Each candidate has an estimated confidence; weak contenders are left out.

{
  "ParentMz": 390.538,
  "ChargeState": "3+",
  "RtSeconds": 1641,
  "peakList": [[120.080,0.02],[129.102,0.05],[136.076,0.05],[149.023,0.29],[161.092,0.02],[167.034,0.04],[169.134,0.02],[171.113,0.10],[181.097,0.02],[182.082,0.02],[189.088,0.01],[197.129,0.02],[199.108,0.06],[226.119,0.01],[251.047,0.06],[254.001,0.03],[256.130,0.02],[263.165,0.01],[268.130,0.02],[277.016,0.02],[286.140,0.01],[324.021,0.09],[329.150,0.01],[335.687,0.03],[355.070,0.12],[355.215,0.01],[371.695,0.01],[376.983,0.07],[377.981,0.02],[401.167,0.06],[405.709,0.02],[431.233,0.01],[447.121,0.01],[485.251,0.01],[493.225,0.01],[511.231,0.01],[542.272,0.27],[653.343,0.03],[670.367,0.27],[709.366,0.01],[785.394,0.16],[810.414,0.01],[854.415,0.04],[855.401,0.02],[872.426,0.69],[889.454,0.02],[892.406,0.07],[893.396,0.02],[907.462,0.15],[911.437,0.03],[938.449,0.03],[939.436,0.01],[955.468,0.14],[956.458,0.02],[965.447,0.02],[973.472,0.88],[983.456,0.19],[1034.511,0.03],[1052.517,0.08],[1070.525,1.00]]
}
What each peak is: [(182.082, "y1 +Y"), (329.150, "y2 +F"), (485.251, "y3 +R"), (542.272, "y4 +G"), (670.367, "y5 +K"), (335.687, "y5 2+"), (785.394, "y6 +D"), (872.426, "y7 +S"), (973.472, "y8 +T"), (1070.525, "y9 +P"), (197.129, "b2 +VP"), (653.343, "y5-NH3"), (854.415, "y7-H2O"), (855.401, "y7-NH3"), (955.468, "y8-H2O"), (1052.517, "y9-H2O"), (169.134, "a2"), (161.092, "internal TS-CO"), (171.113, "internal PT-CO"), (181.097, "internal PT-H2O"), (189.088, "internal TS"), (199.108, "internal PT"), (268.130, "internal PTS-H2O"), (286.140, "internal PTS"), (401.167, "internal PTSD"), (120.080, "imm(F)"), (136.076, "imm(Y)")]
Likeliest peptide: VPTSDKGRFY
Conf.: 99%
Modifications: none
Elemental formula: C53H80N14O16
Theoretical neutral mass: 1168.5877 Da
Intensity explained: 72%
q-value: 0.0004
Protein: Elongation factor 2 (EEF2, P13639)
Protein positions: 402-411
Protein's organism: Homo sapiens

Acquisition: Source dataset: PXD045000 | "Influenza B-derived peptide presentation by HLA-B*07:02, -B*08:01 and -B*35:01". The analysed material came from Homo sapiens. Keep in mind that nobody digested this sample with a protease before measuring it. Recorded on Q Exactive.